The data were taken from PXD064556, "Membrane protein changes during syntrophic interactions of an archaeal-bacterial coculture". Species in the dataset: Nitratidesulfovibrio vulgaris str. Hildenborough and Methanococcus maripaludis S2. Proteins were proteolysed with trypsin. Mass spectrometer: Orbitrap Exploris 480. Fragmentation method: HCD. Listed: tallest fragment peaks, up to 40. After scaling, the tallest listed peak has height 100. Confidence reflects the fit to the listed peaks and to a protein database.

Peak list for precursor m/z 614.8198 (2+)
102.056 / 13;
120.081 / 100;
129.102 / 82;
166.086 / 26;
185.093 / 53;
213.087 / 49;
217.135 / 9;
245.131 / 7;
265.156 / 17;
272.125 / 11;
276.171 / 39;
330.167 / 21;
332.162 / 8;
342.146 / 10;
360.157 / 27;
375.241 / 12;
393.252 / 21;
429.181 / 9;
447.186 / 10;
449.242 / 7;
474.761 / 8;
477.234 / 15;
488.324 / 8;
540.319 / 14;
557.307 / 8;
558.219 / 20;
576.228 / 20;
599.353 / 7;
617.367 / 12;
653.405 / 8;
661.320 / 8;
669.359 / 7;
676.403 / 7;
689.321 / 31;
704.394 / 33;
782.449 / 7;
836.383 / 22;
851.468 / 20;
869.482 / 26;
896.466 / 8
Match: DPFSEIFKVF
Confidence: confident
Formula: C61H85N11O16 | Protein's organism: Methanococcus maripaludis | Measured neutral mass: 1227.625 Da | Order not shown by the fragments: none
Peak labels:
102.056 / 13 [immonium E];
120.081 / 100 [immonium F];
129.102 / 82 [unknown];
166.086 / 26 [y1];
185.093 / 53 [a2];
213.087 / 49 [b2];
217.135 / 9 [int. PF-CO];
245.131 / 7 [int. PF];
265.156 / 17 [y2];
272.125 / 11 [unknown];
276.171 / 39 [int. FK];
330.167 / 21 [int. SEI];
332.162 / 8 [a3];
342.146 / 10 [b3-H2O];
360.157 / 27 [b3];
375.241 / 12 [y3-H2O];
393.252 / 21 [y3];
429.181 / 9 [b4-H2O];
447.186 / 10 [b4];
449.242 / 7 [unknown];
474.761 / 8 [unknown];
477.234 / 15 [int. FSEI];
488.324 / 8 [int. IFKV];
540.319 / 14 [y4];
557.307 / 8 [y9++];
558.219 / 20 [b5-H2O];
576.228 / 20 [b5];
599.353 / 7 [unknown];
617.367 / 12 [unknown];
653.405 / 8 [y5];
661.320 / 8 [a6];
669.359 / 7 [unknown];
676.403 / 7 [unknown];
689.321 / 31 [b6];
704.394 / 33 [unknown];
782.449 / 7 [y6];
836.383 / 22 [b7];
851.468 / 20 [y7-H2O];
869.482 / 26 [y7];
896.466 / 8 [unknown]